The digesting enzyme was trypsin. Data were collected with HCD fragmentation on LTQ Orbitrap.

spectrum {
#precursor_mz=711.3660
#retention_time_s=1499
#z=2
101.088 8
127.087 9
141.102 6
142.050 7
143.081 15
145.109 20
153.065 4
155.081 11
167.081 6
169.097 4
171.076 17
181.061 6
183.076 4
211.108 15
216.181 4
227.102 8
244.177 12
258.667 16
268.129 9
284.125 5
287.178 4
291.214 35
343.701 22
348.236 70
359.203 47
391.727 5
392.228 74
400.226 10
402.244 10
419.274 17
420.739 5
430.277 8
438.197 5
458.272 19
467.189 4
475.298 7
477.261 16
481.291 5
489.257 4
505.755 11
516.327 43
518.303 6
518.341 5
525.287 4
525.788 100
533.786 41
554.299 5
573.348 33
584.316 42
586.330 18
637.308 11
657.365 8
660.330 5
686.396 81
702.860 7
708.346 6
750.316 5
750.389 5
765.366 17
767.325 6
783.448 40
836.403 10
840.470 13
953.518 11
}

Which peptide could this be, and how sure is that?
[+144.1021]-VDVQAGAC[+57.0215]EGK[+144.1021] 0.99

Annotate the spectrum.
145.109 -> tag ion, 216.181 -> a1, 244.177 -> b1, 291.214 -> y1, 348.236 -> y2, 359.203 -> b2, 430.277 -> a3, 458.272 -> b3, 586.330 -> b4, 637.308 -> y4, 657.365 -> b5, 702.860 -> p-NH3(2+), 708.346 -> y5, 765.366 -> y6, 836.403 -> y7

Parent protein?
Complement C4-A (C4A, P0C0L4), residues 560 to 570; it is shared, with other genes numbering 1.

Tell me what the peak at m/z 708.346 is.
m/z 708.346 is labelled y5, which refers to the last 5 residues (ACEGK), charge 1+.

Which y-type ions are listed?
y1, y2, y4, y5, y6 and y7.

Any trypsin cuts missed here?
No, none.